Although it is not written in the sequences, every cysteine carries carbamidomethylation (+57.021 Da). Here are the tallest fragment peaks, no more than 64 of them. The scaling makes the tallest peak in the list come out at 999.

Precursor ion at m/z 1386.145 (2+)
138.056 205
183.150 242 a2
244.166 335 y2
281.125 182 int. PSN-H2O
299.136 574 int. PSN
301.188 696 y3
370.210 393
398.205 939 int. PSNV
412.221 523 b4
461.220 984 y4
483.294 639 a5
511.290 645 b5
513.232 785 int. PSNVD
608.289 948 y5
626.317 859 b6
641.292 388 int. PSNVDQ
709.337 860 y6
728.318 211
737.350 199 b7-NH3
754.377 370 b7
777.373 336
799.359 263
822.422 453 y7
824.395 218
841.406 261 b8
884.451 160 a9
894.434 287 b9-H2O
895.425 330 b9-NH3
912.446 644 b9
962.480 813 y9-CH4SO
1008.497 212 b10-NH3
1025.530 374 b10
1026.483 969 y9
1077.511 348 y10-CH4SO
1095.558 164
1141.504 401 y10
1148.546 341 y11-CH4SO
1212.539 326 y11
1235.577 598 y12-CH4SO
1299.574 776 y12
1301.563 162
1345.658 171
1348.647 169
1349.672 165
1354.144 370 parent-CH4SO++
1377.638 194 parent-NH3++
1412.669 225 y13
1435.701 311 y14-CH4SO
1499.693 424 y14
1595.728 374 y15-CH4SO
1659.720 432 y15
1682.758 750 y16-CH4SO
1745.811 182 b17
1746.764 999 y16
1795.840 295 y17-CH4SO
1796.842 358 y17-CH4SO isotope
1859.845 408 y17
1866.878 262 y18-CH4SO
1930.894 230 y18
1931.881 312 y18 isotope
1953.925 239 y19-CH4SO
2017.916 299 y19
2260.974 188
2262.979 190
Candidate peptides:
1. LPSNVDQSALSCSLSADGM(+15.99)LTFCGPK (confidence 99%)
Modified residues: oxidation on M19
Elemental formula: C115H187N31O42S3
Share of listed intensity explained: 89%
Bonds covered: 20 of 25
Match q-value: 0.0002
From protein: Alpha-crystallin A chain (CRYAA, P02489)
Protein positions: 120-145
Measured neutral mass: 2770.275 Da
Stretches of unproven order: L1-N4, G18-M19, P25-K26

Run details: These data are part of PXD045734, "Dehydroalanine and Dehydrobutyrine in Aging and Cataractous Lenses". The biological material was derived from Homo sapiens. Sample conditions: material: lens fiber cells; extract: urea-insoluble fraction; lens region: inner nucleus. For digestion, trypsin was used. Tandem mass spectra were obtained on Q Exactive by means of HCD fragmentation.